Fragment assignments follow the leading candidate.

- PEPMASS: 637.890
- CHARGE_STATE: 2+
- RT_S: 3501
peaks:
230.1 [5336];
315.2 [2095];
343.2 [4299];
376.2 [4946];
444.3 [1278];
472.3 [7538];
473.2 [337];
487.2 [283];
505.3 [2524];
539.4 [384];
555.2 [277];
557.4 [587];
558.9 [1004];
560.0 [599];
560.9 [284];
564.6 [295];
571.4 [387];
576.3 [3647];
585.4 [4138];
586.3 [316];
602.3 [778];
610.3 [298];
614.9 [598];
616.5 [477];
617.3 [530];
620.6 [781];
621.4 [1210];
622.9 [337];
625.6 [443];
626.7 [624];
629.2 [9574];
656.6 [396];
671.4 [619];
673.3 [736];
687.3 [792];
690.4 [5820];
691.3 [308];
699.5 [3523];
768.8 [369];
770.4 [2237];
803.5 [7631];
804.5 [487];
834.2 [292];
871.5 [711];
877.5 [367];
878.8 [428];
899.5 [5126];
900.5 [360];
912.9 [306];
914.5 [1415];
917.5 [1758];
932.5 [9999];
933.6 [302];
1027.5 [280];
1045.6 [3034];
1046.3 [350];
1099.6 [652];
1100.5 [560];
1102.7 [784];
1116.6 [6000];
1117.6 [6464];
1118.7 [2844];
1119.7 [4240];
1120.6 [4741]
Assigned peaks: a1+ (315.2), b1+ (343.2), y1+ (376.2), a2+ (444.3), b2+ (472.3), b2+ iso1 (473.2), y2-H2O+ (487.2), y2+ (505.3), a3+ (557.4), y3+ (576.3), b3+ (585.4), b3+ iso1 (586.3), parent-H2O++ (629.2), a4+ (671.4), y4-NH3+ (673.3), y4+ (690.4), y4+ iso1 (691.3), b4+ (699.5), b5+ (770.4), y5+ (803.5), y5+ iso1 (804.5), a6+ (871.5), b6+ (899.5), b6+ iso1 (900.5), y6-H2O+ (914.5), y6+ (932.5), y6+ iso1 (933.6)
Putative IDs:
1. (tmt)-IELNAEK(tmt)	fairly confident, 90%
2. (tmt)-LELNAEK(tmt)	doubtful, 10%
Modified residues: a TMT 6/10/11-plex tag on the N-terminus and a TMT 6/10/11-plex tag on K7
Calculated monoisotopic mass: 1273.7647 Da
Explained intensity: 62%
Cleavages seen: 6 of 6
Residues the ladder does not order: none

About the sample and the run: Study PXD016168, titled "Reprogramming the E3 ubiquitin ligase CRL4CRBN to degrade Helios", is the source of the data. Sample origin: Homo sapiens. Conditions of this sample: run type: fraction series; strain: Jurkat; material: cells; health: T-cell acute lymphoblastic leukemia cell line; time: 4 hours; tmt channels: vehicle (DMSO) x3, ALV1 1 µM, ALV2 1 µM; fraction: 6. Digestion enzyme: trypsin. These are CID spectra acquired on Orbitrap Fusion Lumos. The fragment scans are low resolution (about ±0.5 m/z).